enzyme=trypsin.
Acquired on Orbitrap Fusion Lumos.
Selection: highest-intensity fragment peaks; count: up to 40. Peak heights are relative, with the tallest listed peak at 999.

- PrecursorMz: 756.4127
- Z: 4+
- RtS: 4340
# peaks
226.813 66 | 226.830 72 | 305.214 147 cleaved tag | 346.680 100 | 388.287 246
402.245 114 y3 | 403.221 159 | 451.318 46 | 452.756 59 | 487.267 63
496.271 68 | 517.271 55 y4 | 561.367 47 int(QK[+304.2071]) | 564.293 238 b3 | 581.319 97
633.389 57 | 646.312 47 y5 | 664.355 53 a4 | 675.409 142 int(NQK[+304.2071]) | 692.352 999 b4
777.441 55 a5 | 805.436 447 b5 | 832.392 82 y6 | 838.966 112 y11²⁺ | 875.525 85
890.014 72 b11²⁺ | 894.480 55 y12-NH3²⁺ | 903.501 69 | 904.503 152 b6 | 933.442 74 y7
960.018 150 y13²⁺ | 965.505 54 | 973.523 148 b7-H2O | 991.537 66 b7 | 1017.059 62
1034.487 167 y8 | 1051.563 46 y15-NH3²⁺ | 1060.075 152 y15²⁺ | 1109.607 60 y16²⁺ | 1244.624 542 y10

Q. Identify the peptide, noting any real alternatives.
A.
- [+304.2071]-SGDQIVSINQK[+304.2071]PITTWEDVQR (confidence 99%)

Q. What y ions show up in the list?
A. y3, y4, y5, y6, y7, y8, y10, y11, y13, y15 and y16.

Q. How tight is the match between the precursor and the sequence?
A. Taking 756.4168 as the calculated m/z, the error equals -5.4 ppm.